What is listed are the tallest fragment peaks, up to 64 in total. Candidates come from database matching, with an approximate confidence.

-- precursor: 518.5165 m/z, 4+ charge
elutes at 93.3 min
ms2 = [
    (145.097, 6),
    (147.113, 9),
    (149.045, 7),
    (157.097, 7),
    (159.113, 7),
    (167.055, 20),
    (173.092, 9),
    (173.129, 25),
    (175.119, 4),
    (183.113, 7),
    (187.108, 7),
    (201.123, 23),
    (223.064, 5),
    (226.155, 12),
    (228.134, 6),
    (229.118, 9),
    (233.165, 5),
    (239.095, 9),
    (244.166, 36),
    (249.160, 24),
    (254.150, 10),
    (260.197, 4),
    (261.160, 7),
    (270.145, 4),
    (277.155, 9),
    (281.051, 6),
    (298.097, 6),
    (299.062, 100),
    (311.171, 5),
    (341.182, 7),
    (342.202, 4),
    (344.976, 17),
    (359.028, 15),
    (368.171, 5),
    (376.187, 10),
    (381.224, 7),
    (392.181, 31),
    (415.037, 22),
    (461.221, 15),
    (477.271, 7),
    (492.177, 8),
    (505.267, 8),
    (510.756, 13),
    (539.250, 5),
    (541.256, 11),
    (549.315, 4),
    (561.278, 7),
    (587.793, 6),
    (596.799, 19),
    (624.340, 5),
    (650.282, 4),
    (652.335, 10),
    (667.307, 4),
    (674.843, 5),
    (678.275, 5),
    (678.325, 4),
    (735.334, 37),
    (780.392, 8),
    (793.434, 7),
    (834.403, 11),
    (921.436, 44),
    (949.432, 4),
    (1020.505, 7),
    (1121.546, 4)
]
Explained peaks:
- 147.113: y1
- 244.166: y2
- 381.224: y3
- 541.256: y4
- 735.334: y6
- 368.171: y6(2+)
- 834.403: y7
- 921.436: y8
- 461.221: y8(2+)
- 1020.505: y9
- 510.756: y9(2+)
- 1121.546: y10
- 561.278: y10(2+)
- 596.799: y11(2+)
- 674.843: y13(2+)
- 277.155: b2
- 392.181: b3
- 505.267: b4
- 652.335: b5
- 780.392: b7
- 226.155: y2-18
- 587.793: y11-18(2+)
- 249.160: a2
- 477.271: a4
- 624.340: a5
- 145.097: int(AT-28)
- 157.097: int(GV)
- 159.113: int(VS-28)
- 173.092: int(AT)
- 173.129: int(TV-28)
- 183.113: int(TV-18)
- 187.108: int(VS)
- 201.123: int(TV)
- 228.134: int(AGV)
- 229.118: int(LD)
- 233.165: int(LF-28)
- 261.160: int(LF)
- 298.097: int(HC[+57.0215])
- 342.202: int(LDL)
- 376.187: int(DLF)
- 492.177: int(GHC[+57.0215]H)
Best candidate: YLDLFAGVATVSVGHC[+57.0215]HPK - secure
Mods: carbamidomethylation on C16
Calculated mass: 2070.0357 Da
Bonds covered: 16 of 18
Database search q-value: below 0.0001
Protein match: Alanine--glyoxylate aminotransferase 2, mitochondrial (LOC127370292, A0A8C4HAX1)
Observed mass: 2070.037 Da
Order not shown by the fragments: Y1-L2, G14-H15

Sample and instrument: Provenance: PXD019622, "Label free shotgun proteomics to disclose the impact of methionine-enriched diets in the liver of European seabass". The sample is from Dicentrarchus labrax. Conditions of this sample: material: liver; time: 85 days of feeding. Protease used: trypsin. Tandem mass spectra were obtained on Q Exactive.